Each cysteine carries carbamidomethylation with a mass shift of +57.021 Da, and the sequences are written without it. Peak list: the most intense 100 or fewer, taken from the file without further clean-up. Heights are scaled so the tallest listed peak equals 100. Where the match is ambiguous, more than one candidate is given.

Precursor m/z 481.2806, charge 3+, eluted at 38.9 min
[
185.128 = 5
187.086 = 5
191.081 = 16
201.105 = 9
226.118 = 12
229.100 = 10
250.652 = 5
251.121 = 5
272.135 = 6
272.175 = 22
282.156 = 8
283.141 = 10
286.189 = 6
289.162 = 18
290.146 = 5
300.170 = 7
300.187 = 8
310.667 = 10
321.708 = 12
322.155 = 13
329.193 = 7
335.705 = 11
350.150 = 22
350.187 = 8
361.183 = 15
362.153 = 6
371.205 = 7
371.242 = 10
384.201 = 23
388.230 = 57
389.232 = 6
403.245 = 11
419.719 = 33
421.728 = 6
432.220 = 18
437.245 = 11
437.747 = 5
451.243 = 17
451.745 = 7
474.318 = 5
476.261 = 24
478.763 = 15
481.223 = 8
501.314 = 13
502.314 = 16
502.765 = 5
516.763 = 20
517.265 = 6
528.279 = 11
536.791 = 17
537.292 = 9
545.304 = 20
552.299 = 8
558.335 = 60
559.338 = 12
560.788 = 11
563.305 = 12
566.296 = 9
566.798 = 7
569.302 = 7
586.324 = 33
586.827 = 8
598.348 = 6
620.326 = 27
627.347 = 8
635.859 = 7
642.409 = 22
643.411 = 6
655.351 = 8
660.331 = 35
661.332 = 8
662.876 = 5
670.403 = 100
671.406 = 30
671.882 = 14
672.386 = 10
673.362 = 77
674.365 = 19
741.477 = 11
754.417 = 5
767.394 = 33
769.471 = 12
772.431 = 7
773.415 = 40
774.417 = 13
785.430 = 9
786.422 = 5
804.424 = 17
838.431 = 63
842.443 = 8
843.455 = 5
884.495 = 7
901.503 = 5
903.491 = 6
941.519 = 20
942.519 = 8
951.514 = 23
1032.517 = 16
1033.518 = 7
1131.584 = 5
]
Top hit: VFRVPAVDGLVNR (confident)
Mods: none
Theoretical neutral mass: 1440.8201 Da
Precursor mass error: -0.1 ppm
Share of listed intensity explained: 40%
Source protein: Putative dihydroorotate protein (CTHT_0037330, G0S7X5)
Neutral mass: 1440.820 Da
Stretches of unproven order: N12-R13
Fragment matches: 272.135 [y2-NH3] | 289.162 [y2] | 300.187 [b5++] | 335.705 [b6++] | 371.205 [y3-NH3] | 388.230 [y3] | 389.232 [y3 M+1] | 403.245 [b3] | 474.318 [a4] | 501.314 [y4] | 502.314 [b4] | 558.335 [y5] | 559.338 [y5 M+1] | 598.348 [y11++] | 642.409 [a6] | 643.411 [a6 M+1] | 655.351 [y6-H2O] | 662.876 [y12-H2O++] | 670.403 [b6] | 671.406 [b6 M+1] | 671.882 [y12++] | 672.386 [y12++ M+1] | 673.362 [y6] | 674.365 [y6 M+1] | 741.477 [a7] | 754.417 [y7-H2O] | 769.471 [b7] | 772.431 [y7] | 884.495 [b8] | 941.519 [b9] | 942.519 [b9 M+1]
Probable co-eluting peptide: AAYWIAFGPHGPR/3 at m/z 481.58, with 329.193 [y3] | 563.305 [y5] | 620.326 [y6] | 767.394 [y7] | 838.431 [y8] | 951.514 [y9]

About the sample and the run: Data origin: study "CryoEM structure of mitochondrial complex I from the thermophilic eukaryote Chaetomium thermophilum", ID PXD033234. The sample material stems from Thermochaetoides thermophila. Conditions of this sample: material: purified mitochondrial complex I. The peptides result from digestion with trypsin. Instrument used: Orbitrap Fusion Lumos. Fragmentation used: HCD.